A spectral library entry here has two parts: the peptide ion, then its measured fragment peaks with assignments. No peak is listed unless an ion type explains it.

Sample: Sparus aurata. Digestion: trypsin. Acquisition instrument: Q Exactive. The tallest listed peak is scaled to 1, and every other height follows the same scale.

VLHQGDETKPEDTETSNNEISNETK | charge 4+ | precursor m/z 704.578
(202.082 0.09) (int SN), (226.081 0.08) (int NE-H2O), (244.092 0.12) (int NE), (248.160 0.19) (y2), (266.125 0.08) (int HQ), (342.128 0.18) (int PED), (350.219 0.24) (b3), (359.191 0.09) (y3-H2O), (478.274 0.16) (b4), (491.245 0.10) (y4)
(572.217 0.10) (int PEDTE), (578.277 1.00) (y5), (650.323 0.09) (b6), (675.320 0.09) (b12++), (691.360 0.75) (y6), (779.362 0.10) (b7), (790.362 0.10) (b14++), (790.863 0.12) (b14++ isotope), (802.393 0.10) (y7-H2O), (820.401 0.18) (y7)
(875.394 0.09) (b16-H2O++), (880.411 0.13) (b8), (941.427 0.08) (b17++), (941.925 0.11) (b17++ isotope), (1008.512 0.09) (b9), (1031.455 0.09) (y9-NH3)
Confidence: 99%